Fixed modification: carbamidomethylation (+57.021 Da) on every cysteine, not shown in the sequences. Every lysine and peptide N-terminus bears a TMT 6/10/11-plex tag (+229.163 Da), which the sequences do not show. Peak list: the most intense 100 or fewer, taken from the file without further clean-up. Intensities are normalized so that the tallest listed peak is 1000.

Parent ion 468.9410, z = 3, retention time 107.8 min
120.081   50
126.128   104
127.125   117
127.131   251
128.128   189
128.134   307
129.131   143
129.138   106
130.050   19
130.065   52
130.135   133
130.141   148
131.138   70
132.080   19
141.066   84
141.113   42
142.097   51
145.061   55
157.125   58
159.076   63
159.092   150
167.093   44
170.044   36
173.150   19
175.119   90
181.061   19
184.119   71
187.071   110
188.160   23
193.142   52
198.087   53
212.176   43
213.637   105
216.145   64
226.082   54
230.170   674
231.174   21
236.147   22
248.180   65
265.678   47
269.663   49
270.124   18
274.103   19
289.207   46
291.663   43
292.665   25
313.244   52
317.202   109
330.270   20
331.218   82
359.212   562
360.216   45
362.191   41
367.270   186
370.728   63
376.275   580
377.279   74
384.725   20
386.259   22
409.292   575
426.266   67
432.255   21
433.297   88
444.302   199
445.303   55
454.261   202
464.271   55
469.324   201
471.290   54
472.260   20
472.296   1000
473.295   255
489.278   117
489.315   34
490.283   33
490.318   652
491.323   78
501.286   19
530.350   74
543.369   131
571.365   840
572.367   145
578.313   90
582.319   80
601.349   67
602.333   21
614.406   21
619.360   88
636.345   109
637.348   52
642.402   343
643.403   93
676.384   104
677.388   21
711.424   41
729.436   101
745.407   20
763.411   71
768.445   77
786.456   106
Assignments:
* 126.128 = reporter
* 127.125 = reporter
* 127.131 = reporter
* 128.128 = reporter
* 128.134 = reporter
* 129.131 = reporter
* 129.138 = reporter
* 130.135 = reporter
* 130.141 = reporter
* 131.138 = reporter
* 141.066 = int. AS-H2O
* 145.061 = int. SG
* 159.076 = int. AS
* 187.071 = int. GE
* 230.170 = intact tag
* 231.174 = intact tag+i
* 274.103 = int. SGE
* 331.218 = a1
* 359.212 = b1
* 360.216 = b1+i
* 376.275 = y1
* 377.279 = y1+i
* 444.302 = a2
* 445.303 = a2+i
* 472.296 = b2
* 490.318 = y2
* 491.323 = y2+i
* 543.369 = a3
* 571.365 = b3
* 572.367 = b3+i
* 601.349 = y3-H2O
* 602.333 = y3-NH3
* 614.406 = a4
* 619.360 = y3
* 642.402 = b4
* 643.403 = b4+i
* 676.384 = y4
* 677.388 = y4+i
* 711.424 = b5-H2O
* 729.436 = b5
* 745.407 = y5-H2O
* 763.411 = y5
* 768.445 = b6-H2O
* 786.456 = b6
Sequences that fit: {"ELVASGENK": "99%"}
Elemental formula: C55[13C]8H107N13[15N]2O20 | Error: -1.0 ppm | Bond coverage: 8 of 8 | Source protein: Glutaminase kidney isoform, mitochondrial (GLS, O94925) | Order taken from the database: none

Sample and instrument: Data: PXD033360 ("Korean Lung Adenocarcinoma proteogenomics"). Sample: Homo sapiens. Conditions of this sample: material: lung tissue; clinical group: never-smoker lung adenocarcinoma without EGFR or ALK alteration; extract: tryptic peptides, high-pH reversed-phase fraction, global proteome; fraction: 9. Enzyme: trypsin. Recorded with HCD fragmentation (instrument: Q Exactive).